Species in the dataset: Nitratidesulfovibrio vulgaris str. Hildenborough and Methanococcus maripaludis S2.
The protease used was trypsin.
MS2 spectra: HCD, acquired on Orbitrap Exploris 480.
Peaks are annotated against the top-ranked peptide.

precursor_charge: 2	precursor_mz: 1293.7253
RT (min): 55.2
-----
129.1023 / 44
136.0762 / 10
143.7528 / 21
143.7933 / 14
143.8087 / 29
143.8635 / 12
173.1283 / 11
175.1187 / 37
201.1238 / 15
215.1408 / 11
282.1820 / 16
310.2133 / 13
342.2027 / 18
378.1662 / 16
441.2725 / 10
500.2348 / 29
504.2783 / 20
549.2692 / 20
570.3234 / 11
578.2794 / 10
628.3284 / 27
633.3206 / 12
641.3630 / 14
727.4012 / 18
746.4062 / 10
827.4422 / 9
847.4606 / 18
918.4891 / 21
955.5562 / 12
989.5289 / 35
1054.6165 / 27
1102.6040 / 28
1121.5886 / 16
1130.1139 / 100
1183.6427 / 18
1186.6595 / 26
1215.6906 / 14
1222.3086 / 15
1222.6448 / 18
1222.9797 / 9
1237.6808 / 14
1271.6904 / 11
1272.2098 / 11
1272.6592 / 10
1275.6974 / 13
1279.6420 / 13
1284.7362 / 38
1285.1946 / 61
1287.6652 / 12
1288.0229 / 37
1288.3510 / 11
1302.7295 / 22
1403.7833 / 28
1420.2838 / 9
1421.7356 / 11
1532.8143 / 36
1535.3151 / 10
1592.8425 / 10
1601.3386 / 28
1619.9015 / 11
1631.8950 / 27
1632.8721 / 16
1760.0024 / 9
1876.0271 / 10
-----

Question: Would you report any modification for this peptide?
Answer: No modifications to list.

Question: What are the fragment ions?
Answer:
ion	m/z
y1	175.12
y4	504.28
y5	633.32
y6	746.41
y7	847.46
y8	918.49
y9	989.53
y10	1102.60
y11	1215.69
y12	1302.73
y13	1403.78
y14	1532.81
y15	1631.90
y16	1760.00
y21^2	1130.11
y22^2	1186.66
b2	215.14
b8	827.44
b9	955.56
b10	1054.62
b11	1183.64
y12-H2O	1284.74
y21-NH3^2	1121.59
b3-H2O	310.21
precursor-NH3^2	1285.19
SL-CO internal	173.13
SL internal	201.12
PSSLD internal	500.23
PSSLDK internal	628.33

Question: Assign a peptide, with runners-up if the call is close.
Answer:
1. ITLPSSLDKVETSILAATLETIDR [almost certain]

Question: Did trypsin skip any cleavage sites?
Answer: Total missed: 1 (after K9).